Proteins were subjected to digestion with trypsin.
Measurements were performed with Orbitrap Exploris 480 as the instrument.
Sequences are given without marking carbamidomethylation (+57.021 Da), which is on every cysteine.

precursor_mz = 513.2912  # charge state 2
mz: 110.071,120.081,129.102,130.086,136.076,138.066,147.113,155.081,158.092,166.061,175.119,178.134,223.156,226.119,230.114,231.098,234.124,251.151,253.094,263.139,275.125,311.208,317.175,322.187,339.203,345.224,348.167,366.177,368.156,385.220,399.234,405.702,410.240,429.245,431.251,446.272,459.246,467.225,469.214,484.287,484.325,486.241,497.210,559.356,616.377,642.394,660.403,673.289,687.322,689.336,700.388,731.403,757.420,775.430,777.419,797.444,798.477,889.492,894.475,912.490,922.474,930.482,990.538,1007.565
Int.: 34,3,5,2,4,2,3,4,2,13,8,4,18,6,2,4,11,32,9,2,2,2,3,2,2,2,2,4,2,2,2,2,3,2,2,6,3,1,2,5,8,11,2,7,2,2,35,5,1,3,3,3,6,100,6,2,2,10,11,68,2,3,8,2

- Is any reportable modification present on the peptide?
  No, nothing to report.

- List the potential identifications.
  * LHDTLTGLR | almost certain

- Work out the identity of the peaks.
  m/z 110.071: immonium H
m/z 158.092: y1-NH3
m/z 175.119: y1
m/z 223.156: a2
m/z 251.151: b2
m/z 253.094: HD internal
m/z 345.224: y3
m/z 348.167: b3-H2O
m/z 366.177: b3
m/z 429.245: y4-NH3
m/z 446.272: y4
m/z 467.225: b4
m/z 559.356: y5
m/z 642.394: y6-H2O
m/z 660.403: y6
m/z 757.420: y7-H2O
m/z 775.430: y7
m/z 894.475: y8-H2O
m/z 912.490: y8

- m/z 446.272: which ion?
  mz=446.272; ion=y4; description=the last 4 residues (TGLR), charge 1+